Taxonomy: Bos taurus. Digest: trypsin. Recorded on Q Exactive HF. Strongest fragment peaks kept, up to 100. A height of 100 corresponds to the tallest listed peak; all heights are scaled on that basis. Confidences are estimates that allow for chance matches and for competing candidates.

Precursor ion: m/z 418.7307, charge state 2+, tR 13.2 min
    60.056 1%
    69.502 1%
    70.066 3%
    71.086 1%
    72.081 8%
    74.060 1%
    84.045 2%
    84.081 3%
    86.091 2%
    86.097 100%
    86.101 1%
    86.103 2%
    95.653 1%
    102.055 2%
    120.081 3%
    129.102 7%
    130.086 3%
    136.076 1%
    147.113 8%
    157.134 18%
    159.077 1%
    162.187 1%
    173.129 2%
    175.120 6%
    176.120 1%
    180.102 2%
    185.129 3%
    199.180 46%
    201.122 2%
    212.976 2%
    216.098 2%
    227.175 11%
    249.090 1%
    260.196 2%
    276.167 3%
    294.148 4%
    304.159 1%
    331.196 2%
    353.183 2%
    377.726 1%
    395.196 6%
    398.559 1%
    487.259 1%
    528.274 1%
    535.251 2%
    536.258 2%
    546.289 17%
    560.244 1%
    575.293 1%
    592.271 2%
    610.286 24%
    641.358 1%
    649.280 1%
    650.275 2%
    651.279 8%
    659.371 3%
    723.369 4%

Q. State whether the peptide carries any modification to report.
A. Yes, the peptide is modified: oxidation on M6.

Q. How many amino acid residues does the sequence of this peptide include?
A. A total of 7 residues.

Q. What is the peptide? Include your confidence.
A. LLSQTM[Oxidation]K
Assignment confidence: high, 95%

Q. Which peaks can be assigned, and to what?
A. imm T at 74.060; imm Q-NH3 at 84.045; imm K-NH3 at 84.081; imm L/I at 86.097; y1-H2O at 129.102; y1-NH3 at 130.086; y1 at 147.113; int. LS-CO at 173.129; a2 at 199.180; int. LS at 201.122; int. SQ at 216.098; b2 at 227.175; int. TM[Oxidation] at 249.090; y2 at 294.148; y3-CH4SO at 331.196; y6-H2O++ at 353.183; y3 at 395.196; y5-CH4SO at 546.289; y5-H2O at 592.271; y5 at 610.286; y6-CH4SO at 659.371; y6 at 723.369